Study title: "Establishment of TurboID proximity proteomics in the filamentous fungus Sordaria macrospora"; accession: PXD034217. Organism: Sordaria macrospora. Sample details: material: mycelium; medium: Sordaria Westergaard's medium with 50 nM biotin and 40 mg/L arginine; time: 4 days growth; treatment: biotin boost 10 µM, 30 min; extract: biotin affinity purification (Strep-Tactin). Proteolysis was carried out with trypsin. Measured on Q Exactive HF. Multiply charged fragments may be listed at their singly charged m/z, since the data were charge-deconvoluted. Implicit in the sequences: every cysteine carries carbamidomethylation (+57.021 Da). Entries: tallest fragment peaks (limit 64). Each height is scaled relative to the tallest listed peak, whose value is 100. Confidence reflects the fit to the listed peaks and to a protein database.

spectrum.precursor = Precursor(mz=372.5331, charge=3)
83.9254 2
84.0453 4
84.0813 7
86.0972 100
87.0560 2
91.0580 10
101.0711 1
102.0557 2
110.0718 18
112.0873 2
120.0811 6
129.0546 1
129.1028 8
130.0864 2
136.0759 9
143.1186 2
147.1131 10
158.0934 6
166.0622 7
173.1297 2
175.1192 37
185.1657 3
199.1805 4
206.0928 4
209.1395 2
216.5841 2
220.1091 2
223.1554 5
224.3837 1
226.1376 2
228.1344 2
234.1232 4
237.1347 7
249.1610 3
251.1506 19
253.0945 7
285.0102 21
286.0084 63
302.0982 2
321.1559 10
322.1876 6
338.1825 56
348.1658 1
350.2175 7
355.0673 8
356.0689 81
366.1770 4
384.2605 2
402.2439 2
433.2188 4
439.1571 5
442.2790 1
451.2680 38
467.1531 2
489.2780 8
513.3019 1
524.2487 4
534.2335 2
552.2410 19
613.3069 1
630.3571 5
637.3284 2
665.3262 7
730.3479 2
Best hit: LHDEGLIYR
Probability: 0.99
Modified residues: none
Error: +0.3 ppm
Bonds covered: 6 of 8
Protein: Valine--tRNA ligase, mitochondrial (SMACR_05409, A0A8S8ZMW2)
Protein positions: 290-298
Protein's organism: Sordaria macrospora
Residues whose order the peaks leave open: L1-H2, E4-G5
Fragment annotation: y1+ (175.1192) | y2+ (338.1825) | y3+ (451.2680) | y3++ (226.1376) | b2+ (251.1506) | b3+ (366.1770) | b5+ (552.2410) | b6+ (665.3262) | y1-NH3+ (158.0934) | y2-NH3+ (321.1559) | b3-H2O+ (348.1658) | b5-H2O+ (534.2335) | a2+ (223.1554) | a5+ (524.2487) | a6+ (637.3284) | int(HD) (253.0945) | int(DEG) (302.0982) | int(HDEG) (439.1571) | E-H2O immonium (84.0453) | L/I immonium (86.0972) | E immonium (102.0557) | H immonium (110.0718) | R-NH3 immonium (112.0873) | Y immonium (136.0759)